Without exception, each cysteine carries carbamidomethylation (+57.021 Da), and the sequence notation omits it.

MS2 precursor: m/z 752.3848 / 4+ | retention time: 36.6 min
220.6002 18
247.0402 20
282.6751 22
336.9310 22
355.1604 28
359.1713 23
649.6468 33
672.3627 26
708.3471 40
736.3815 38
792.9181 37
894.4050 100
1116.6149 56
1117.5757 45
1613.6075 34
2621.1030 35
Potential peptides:
#1 TGIYRQ(deam)LFHPEQLITGKEDAANNYAR (20%)
#2 TGIYRQLFHPEQ(deam)LITGKEDAANNYAR (15%)
The doubt is over which residue is modified.
Peak identities under the best match:
y6	708.3471
y8	894.4050
b9	1117.5757
b12²⁺	736.3815
b13²⁺	792.9181

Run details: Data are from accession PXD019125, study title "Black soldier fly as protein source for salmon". Derived from Salmo salar. The study tested how diets with graded levels of black soldier fly larvae meal or paste, replacing part of the protein of a fishmeal and plant protein control diet, affect gut health, immune response and the skin mucus proteome of pre-smolt Atlantic salmon. Seven diets (two controls, three larvae meal levels, two larvae paste levels) were fed to triplicate tanks for seven weeks, and skin mucus from three fish per diet was analysed by label-free proteomics. Sample details: material: skin mucus; time: 7 weeks of feeding. The peptides result from digestion with trypsin. For these measurements the instrument was Q Exactive and fragmentation was done by HCD.